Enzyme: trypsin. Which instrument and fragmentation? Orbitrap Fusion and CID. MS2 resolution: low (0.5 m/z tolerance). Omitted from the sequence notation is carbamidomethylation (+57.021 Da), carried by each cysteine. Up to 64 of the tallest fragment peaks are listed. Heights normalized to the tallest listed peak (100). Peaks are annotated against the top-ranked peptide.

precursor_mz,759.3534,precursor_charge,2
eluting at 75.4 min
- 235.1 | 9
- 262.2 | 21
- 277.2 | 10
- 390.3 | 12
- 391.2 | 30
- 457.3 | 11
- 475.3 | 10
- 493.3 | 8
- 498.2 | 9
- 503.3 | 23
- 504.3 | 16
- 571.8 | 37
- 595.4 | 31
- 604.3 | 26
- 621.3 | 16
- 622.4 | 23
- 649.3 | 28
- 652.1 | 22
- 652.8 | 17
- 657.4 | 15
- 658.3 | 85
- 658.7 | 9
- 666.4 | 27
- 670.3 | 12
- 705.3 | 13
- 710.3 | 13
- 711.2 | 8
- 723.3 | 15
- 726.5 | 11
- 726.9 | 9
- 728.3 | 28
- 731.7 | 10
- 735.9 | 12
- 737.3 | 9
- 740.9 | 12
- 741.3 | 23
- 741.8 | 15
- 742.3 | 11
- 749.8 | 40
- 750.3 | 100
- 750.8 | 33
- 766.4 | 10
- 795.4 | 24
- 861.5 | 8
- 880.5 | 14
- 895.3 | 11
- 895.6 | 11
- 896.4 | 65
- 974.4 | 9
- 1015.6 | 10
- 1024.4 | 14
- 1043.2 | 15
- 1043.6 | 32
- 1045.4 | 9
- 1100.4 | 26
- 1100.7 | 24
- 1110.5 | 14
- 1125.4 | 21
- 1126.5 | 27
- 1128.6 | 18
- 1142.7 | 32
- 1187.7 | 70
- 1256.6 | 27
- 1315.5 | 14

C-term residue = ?
Lysine (K).

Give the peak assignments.
* 750.3 = prec-H2O++
* 658.3 = y11++
* 1187.7 = y10+
* 896.4 = y7+
* 1043.6 = y8+
* 649.3 = y5-NH3+ or y11-H2O++
* 666.4 = y5+
* 1256.6 = b11+
* 604.3 = b6-H2O+
* 1100.4 = y9+
* 795.4 = y6+
* 622.4 = b6+
* 503.3 = y4+
* 262.2 = y2+
* 1128.6 = b10+
* 723.3 = b7+
* 1110.5 = b10-H2O+
* 1315.5 = y11+
* 705.3 = b7-H2O+
* 390.3 = y3+
* 457.3 = b5-H2O+
* 1015.6 = b9+
* 475.3 = b5+

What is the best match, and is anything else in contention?
TTQSGFTEYLQDK, firm

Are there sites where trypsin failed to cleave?
No missed sites.

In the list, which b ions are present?
b5, b6, b7, b9, b10 and b11.

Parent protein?
Uricase (AB1Y20_015332, A0AB34K0E8), residues 193 to 205.